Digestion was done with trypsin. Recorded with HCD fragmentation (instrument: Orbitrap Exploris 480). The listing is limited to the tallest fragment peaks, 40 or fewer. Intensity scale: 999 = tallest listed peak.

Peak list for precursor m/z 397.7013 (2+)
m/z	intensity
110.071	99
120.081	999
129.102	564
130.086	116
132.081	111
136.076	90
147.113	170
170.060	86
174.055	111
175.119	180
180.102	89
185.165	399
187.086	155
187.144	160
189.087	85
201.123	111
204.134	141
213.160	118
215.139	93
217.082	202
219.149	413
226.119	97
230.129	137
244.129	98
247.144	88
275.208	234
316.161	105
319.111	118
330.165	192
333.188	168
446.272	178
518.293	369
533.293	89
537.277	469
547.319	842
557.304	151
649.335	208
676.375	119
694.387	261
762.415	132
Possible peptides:
* AWGSAFR [0.30]
Neutral mass: 793.388 Da
Matched peaks: 175.119: y1, 537.277: y5, 230.129: a2, 120.081: imm F